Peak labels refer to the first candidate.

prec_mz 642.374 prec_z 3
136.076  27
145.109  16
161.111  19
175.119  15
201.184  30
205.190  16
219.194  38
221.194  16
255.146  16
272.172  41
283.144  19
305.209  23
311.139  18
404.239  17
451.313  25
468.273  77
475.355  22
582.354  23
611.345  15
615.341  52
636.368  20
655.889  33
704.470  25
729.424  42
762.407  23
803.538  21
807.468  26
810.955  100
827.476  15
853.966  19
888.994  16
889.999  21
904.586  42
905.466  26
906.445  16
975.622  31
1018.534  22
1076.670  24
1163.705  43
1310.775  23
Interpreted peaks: 175.119 y(1) | 272.172 y(2) | 704.470 y(3) | 803.538 y(4) | 904.586 y(5) | 975.622 y(6) | 1076.670 y(7) | 1163.705 y(8) | 582.354 y(8)²⁺ | 1310.775 y(9) | 655.889 y(9)²⁺ | 729.424 y(10)²⁺ | 468.273 b(1) | 615.341 b(2) | 762.407 b(3) | 827.476 b(9)²⁺ | 255.146 y(2)-NH3 | 636.368 prec-H2O³⁺ | 136.076 immonium Y
Potential peptides:
1. [+304.2054]-YFFSTATVK[+304.2054]PR: confident
Modifications: an iTRAQ 8-plex tag on the N-terminus and an iTRAQ 8-plex tag on K9
Calculated monoisotopic mass: 1924.1032 Da
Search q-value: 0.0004
Organism: Phaeodactylum tricornutum
Order not shown by the fragments: none

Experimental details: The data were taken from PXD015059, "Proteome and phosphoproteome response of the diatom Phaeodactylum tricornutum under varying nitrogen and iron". Origin (species): Phaeodactylum tricornutum. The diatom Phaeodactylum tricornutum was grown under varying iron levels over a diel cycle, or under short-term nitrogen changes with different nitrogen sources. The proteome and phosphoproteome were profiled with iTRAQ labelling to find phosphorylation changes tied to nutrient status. Sample conditions: material: cells. The digest was prepared with trypsin. Data were collected on LTQ Orbitrap Velos.